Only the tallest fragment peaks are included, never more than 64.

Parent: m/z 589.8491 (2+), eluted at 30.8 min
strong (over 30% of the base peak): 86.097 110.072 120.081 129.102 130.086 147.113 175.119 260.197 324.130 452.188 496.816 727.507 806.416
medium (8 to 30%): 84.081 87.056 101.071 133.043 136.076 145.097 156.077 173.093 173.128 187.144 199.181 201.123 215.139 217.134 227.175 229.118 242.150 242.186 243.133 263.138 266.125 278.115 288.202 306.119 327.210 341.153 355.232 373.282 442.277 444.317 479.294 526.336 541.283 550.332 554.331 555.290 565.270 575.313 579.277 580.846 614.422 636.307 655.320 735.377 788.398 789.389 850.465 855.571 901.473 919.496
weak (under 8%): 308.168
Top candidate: ADHQLAVAILK
Match probability: 99%
PTMs: none
Calculated monoisotopic mass: 1177.6819 Da
Intensity explained: 68%
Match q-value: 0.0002
Source protein: Sex-regulated protein janus-A (PSYICH_LOCUS2201, A0A9P0CJ44)
Position in protein: 111-121
Organism: Psylliodes chrysocephalus
Order not fixed by the main ion series: none
Identified fragments: 84.081 (Imm-K-17) | 86.097 (Imm-L/I) | 101.071 (Imm-Q) | 110.072 (Imm-H) | 129.102 (y1-18) | 130.086 (y1-17) | 147.113 (y1) | 199.181 (int. IL-28) | 227.175 (int. IL) | 242.150 (int. QL) | 242.186 (y2-18) | 260.197 (y2) | 266.125 (int. HQ) | 306.119 (b3-18) | 324.130 (b3) | 355.232 (int. LAVA) | 373.282 (y3) | 444.317 (y4) | 452.188 (b4) | 496.816 (y9^2) | 554.331 (y10^2) | 565.270 (b5) | 580.846 (prec-18^2) | 614.422 (y6) | 636.307 (b6) | 727.507 (y7) | 735.377 (b7) | 788.398 (b8-18) | 789.389 (b8-17) | 806.416 (b8) | 855.571 (y8) | 919.496 (b9)

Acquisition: The material is from Psylliodes chrysocephalus. Experimental condition: material: whole body, adult females (pool of 4). The protease used was trypsin. Run on Q Exactive, fragmented with HCD.